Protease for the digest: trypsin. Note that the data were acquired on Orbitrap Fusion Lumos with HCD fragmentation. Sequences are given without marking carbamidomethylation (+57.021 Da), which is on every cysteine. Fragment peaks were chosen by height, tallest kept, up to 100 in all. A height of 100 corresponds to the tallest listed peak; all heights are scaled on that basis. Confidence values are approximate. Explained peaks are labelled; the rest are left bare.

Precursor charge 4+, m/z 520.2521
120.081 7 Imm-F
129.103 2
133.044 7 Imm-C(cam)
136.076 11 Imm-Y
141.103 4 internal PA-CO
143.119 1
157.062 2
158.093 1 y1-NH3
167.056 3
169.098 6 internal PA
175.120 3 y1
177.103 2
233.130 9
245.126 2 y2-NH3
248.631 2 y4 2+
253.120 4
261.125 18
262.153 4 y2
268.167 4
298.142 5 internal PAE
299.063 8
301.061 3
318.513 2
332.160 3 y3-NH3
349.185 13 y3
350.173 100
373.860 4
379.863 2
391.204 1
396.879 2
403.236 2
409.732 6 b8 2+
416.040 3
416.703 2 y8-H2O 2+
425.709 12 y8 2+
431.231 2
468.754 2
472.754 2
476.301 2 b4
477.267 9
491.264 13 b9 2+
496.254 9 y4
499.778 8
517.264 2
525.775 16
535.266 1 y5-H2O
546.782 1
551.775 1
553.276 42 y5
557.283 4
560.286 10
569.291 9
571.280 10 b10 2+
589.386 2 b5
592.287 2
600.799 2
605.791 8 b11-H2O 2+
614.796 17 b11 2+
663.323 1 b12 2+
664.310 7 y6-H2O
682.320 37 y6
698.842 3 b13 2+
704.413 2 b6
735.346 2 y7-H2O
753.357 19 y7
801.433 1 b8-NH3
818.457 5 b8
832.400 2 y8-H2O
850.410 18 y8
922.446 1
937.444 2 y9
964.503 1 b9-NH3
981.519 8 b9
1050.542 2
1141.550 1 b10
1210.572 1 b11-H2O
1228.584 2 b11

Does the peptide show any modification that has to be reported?
Negative.

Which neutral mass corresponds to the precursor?
2076.979 Da; that is (m/z − 1.00728) times 4.

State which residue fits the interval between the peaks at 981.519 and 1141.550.
The gap amounts to 160.031; the matching residue is cysteine (C) with carbamidomethylation at residue mass 160.031.

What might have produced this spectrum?
KPLHLDGGYCSPAEGFSSR
Match probability: 0.99
Could also be: none close

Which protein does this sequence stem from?
Histone-lysine N-methyltransferase SETD5 (SETD5, Q9C0A6), residues 1010 to 1028.

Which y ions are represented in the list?
y1, y2, y3, y4, y5, y6, y7, y8 and y9.